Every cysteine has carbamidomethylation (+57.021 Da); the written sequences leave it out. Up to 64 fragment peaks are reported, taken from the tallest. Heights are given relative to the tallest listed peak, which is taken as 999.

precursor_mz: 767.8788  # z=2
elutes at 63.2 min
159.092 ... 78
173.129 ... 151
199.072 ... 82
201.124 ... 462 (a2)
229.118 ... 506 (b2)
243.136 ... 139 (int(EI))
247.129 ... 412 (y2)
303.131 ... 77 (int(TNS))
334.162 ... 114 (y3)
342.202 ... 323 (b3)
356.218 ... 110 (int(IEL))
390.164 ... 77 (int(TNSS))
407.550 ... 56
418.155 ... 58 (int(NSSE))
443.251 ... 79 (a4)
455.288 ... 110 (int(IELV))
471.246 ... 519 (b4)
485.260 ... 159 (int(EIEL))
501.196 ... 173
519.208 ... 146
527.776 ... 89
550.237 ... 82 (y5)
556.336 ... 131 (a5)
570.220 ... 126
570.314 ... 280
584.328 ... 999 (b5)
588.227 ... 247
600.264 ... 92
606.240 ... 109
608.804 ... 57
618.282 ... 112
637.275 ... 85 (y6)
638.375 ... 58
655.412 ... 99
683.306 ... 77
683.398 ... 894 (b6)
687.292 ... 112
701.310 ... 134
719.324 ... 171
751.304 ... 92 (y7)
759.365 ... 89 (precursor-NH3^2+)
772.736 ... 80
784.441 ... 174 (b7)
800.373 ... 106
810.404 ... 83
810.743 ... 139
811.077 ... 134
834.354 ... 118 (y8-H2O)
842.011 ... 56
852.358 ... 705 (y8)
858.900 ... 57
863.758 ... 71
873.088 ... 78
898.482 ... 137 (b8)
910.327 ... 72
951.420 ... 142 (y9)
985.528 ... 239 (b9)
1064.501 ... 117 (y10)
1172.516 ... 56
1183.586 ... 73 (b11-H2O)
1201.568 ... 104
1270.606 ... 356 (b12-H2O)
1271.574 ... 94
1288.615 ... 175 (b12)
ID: VEIELVTNSSESLD [0.99]
Theoretical neutral mass: 1533.7410 Da; Mass error: +1.3 ppm; Cleavages seen: 10 of 13; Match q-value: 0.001; From protein: Pre-mRNA-splicing factor ATP-dependent RNA helicase-like protein cdc28 (cdc28, Q10752); Protein's organism: Schizosaccharomyces pombe; Termini: one end was not made by the enzyme; Residues the ladder does not order: V1-E2, S10-E11, L13-D14

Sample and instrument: The sample analysed here came from Schizosaccharomyces pombe. Enzyme: trypsin. The instrument was LTQ Orbitrap Elite, and the fragmentation method was HCD.